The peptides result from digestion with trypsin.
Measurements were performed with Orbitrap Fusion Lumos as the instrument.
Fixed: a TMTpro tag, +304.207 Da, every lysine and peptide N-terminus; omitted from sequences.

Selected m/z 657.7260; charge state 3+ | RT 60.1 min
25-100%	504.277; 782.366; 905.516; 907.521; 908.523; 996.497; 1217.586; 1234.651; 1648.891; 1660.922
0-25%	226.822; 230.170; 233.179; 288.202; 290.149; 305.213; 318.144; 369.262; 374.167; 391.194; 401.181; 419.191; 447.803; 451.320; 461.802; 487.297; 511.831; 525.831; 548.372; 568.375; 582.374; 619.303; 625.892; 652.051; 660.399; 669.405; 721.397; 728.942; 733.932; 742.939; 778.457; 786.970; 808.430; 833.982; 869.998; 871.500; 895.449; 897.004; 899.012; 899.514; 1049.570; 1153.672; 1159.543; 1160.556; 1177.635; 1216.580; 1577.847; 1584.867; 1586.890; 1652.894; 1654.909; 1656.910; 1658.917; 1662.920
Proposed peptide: KGQQLSSFAQLR (confident, 99%)
Modified residues: only the fixed ones
Elemental formula: C75[13C]14H149N21[15N]4O24
Calculated monoisotopic mass: 1970.1558 Da
Precursor mass error: +0.2 ppm
Observed mass: 1970.156 Da
Order not fixed by the main ion series: L11-R12
Ions assigned: 288.20 = y2+; 487.30 = y4+; 721.40 = y6+; 808.43 = y7+; 1049.57 = y9+; 1177.64 = y10+; 1234.65 = y11+; 369.26 = b1++; 461.80 = b3++; 525.83 = b4++; 582.37 = b5++; 625.89 = b6++; 669.41 = b7++; 742.94 = b8++; 778.46 = b9++; 660.40 = b7-H2O++; 733.93 = b8-H2O++; 833.98 = b10-NH3++; 652.05 = prec-NH3+++; 305.21 = intact tag